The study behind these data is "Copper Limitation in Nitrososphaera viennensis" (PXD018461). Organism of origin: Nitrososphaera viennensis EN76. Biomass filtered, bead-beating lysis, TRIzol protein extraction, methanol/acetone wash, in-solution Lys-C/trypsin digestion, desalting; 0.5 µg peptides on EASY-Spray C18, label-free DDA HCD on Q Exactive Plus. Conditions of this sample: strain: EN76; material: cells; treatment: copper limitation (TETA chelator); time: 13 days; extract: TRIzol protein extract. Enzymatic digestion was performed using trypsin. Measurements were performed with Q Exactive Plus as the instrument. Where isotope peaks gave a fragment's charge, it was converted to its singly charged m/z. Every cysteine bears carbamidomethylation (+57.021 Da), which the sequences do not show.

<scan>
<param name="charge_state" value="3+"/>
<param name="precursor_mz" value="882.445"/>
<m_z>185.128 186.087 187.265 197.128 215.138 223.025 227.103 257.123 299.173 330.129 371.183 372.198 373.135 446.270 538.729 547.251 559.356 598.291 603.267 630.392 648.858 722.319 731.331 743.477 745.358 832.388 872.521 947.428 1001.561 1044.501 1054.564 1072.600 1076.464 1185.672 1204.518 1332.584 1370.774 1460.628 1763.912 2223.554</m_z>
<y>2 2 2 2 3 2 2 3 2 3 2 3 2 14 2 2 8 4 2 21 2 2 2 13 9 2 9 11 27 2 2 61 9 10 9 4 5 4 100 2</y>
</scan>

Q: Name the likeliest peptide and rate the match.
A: TRNPEFSDEQAGQIAEEIAISAIR (confidence 0.99)

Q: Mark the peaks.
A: 185.128 IA internal | 186.087 GQ internal | 227.103 PE internal | 257.123 QAG internal | 299.173 GQI internal | 330.129 AEE internal | 372.198 b3 | 373.135 DEQ internal | 446.270 y4 | 538.729 b9^2 | 559.356 y5 | 598.291 b5 | 630.392 y6 | 648.858 y12-NH3^2 | 722.319 b13-NH3^2 | 743.477 y7 | 745.358 b6 | 832.388 b7 | 872.521 y8 | 947.428 b8 | 1001.561 y9 | 1072.600 y10 | 1076.464 b9 | 1185.672 y11 | 1204.518 b10 | 1332.584 b12 | 1370.774 y13 | 1460.628 b13